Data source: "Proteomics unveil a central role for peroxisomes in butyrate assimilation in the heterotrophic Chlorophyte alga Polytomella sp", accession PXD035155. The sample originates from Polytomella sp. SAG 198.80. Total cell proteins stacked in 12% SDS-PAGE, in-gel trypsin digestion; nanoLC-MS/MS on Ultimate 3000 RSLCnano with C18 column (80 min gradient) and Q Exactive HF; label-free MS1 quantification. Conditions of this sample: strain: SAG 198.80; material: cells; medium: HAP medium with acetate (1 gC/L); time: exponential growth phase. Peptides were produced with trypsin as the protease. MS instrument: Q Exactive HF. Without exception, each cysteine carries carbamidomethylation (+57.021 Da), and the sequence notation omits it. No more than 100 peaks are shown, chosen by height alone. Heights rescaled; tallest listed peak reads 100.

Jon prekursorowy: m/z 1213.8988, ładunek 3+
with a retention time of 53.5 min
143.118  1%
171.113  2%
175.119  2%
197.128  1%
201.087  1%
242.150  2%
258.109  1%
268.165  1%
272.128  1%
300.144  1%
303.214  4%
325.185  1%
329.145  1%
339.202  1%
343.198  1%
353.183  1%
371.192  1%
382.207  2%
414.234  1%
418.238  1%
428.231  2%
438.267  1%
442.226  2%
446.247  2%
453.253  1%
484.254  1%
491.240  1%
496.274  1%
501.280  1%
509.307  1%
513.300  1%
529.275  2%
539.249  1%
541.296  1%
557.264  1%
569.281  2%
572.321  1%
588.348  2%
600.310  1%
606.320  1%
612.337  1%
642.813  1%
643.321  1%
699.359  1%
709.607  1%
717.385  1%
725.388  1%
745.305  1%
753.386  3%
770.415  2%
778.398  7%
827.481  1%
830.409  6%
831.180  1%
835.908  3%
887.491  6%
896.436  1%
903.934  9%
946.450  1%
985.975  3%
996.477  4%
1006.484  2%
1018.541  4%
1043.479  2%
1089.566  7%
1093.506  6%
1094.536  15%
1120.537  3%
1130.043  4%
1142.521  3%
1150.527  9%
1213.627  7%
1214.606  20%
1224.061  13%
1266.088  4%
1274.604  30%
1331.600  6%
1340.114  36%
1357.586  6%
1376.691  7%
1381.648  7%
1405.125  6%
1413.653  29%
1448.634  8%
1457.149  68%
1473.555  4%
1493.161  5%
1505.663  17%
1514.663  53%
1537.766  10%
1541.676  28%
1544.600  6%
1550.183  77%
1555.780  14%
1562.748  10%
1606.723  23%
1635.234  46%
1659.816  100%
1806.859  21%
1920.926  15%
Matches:
1. VAAEGLADSFMTFNTNYHDTGLFGVYGVTDRDR	0.99
Mods: none
Formula: C160H235N43O53S
Calculated monoisotopic mass: 3638.6736 Da
Precursor mass error: +0.3 ppm
Explained intensity: 63%
Backbone bonds with an ion: 22 of 32
Source protein: mitochondrial processing peptidase (PPAR00522_LOCUS13793, A0A7S0V6E6)
Location: 346-378
Precursor neutral mass: 3638.675 Da
Peak assignments:
175.119 → y1
446.247 → y3
491.240 → y8++
569.281 → y10++
642.813 → y11++
699.359 → y12++
1555.780 → y14
778.398 → y14++
835.908 → y15++
985.975 → y17++
1093.506 → y19++
1150.527 → y20++
1224.061 → y21++
1274.604 → y22++
1340.114 → y23++
1413.653 → y24++
1457.149 → y25++
1514.663 → y26++
1550.183 → y27++
1606.723 → y28++
1635.234 → y29++
171.113 → b2
242.150 → b3
371.192 → b4
541.296 → b6
612.337 → b7
428.231 → y3-H2O
1120.537 → y10-NH3
1537.766 → y14-H2O
1266.088 → y22-NH3++
1331.600 → y23-NH3++
1405.125 → y24-NH3++
1448.634 → y25-NH3++
1505.663 → y26-H2O++
1541.676 → y27-NH3++
353.183 → b4-H2O
143.118 → a2
343.198 → a4
513.300 → a6
201.087 → internal AE
258.109 → internal AEG
329.145 → internal AAEG